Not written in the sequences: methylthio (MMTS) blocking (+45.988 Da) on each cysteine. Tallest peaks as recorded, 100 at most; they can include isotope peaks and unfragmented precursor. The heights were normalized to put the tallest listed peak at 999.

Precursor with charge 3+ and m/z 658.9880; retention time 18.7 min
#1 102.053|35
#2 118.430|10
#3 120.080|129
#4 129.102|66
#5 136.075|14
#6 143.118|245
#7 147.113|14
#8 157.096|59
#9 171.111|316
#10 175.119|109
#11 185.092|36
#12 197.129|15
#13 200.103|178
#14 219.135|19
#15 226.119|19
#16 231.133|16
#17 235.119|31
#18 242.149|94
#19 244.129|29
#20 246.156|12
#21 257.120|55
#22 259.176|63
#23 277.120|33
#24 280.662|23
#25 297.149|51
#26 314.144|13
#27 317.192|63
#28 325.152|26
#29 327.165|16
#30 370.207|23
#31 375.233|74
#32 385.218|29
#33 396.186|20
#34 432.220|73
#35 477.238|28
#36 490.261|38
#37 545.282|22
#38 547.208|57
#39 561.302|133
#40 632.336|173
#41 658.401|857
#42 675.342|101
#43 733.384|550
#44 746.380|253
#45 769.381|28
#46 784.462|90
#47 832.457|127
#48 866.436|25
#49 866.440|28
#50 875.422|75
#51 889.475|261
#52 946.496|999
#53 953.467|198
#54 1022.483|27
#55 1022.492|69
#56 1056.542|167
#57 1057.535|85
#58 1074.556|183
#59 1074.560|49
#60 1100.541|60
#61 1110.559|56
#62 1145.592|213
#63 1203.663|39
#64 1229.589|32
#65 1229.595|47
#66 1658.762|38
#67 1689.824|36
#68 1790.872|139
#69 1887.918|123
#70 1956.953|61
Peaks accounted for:
y1	175.119
y2	246.156
y3	317.192
y4	432.220
y5(2+)	280.662
y6	675.342
y7	746.380
y8	875.422
y9	1022.492
y15	1689.824
y16	1790.872
y17	1887.918
b2	185.092
b9	953.467
b9(2+)	477.238
b10	1100.541
b11	1229.589
b15	1658.762
a2	157.096
Imm-F	120.080
Top candidate: SPTVRPAEDFEADKDAAR, very strong, 99%
Bonds covered: 12 of 17 | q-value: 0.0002
Looks chimeric with: AVAQGGVTAADVTR, 2+, precursor 658.35. Ions: b2 171.111, b3 242.149, b4 370.207, y3 375.233, y4 490.261, y5 561.302, y6 632.336, y7 733.384, y8 832.457, y9 889.475, y10 946.496, y11 1074.556, y12 1145.592

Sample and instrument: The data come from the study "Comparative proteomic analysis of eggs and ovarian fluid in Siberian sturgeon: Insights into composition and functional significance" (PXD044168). The sample analysed here came from Acipenser baerii. The sample was digested using trypsin. The instrument in this experiment was Orbitrap Exploris 480.